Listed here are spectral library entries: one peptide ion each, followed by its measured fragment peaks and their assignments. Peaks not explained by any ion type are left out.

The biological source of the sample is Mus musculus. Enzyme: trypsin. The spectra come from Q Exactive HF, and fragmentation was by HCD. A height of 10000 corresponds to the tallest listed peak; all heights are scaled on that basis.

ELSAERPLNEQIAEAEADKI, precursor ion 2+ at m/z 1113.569
201.088=1781 [internal AE]
244.129=3190 [internal DK]
260.197=7484 [y2]
375.225=3585 [y3]
401.167=1404 [internal AEAE]
446.262=3405 [y4]
575.304=2265 [y5]
646.342=3702 [y6]
686.347=5044 [b6]
726.377=1350 [b13²⁺]
775.384=2167 [y7]
790.900=1445 [b14²⁺]
791.402=1772 [b14²⁺ isotope]
846.422=3604 [y8]
1048.019=2183 [b19²⁺]
1104.563=10000 [parent-H2O²⁺]
1139.575=2321 [b10]
1267.630=2819 [b11]
1380.719=5012 [b12]
1451.751=3923 [b13]
1580.791=6232 [b14]
1651.825=2873 [b15]
1780.865=5510 [b16]
1851.911=3911 [b17]
1966.938=8218 [b18]
Confidence: 98%